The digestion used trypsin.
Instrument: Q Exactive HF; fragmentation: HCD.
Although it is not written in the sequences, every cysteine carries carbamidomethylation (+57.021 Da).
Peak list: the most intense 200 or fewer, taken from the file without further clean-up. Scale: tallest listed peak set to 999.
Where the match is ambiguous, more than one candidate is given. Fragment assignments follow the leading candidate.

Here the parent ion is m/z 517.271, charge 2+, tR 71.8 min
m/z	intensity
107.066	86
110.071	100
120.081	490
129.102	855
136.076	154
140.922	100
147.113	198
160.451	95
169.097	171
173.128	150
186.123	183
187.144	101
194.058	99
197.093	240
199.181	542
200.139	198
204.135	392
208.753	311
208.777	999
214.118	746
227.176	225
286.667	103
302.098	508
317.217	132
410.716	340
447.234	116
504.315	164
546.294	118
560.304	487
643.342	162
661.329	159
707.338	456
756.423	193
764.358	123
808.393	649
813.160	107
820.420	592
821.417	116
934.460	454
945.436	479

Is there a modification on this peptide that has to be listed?
Yes, the peptide is modified: oxidation on M4.

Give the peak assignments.
147.113 y1 +K; 204.135 y2 +G; 317.217 y3 +L; 560.304 y5 +NE; 707.338 y6 +M[Oxidation]; 820.420 y7 +L; 410.716 y7²⁺; 934.460 y8 +N; 214.118 b2 +VN; 129.102 y1-H2O; 643.342 y6-CH4SO; 756.423 y7-CH4SO; 197.093 b2-NH3; 186.123 a2; 821.417 y7 13C

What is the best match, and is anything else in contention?
VNLM[Oxidation]NELGK, probability 0.99

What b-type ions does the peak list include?
b2.

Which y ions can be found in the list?
y1, y2, y3, y5, y6, y7 and y8.

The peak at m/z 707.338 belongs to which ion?
At m/z 707.338 the ion is y6, which denotes the last 6 residues (MNELGK), charge 1+.

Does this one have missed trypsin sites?
Count: 0.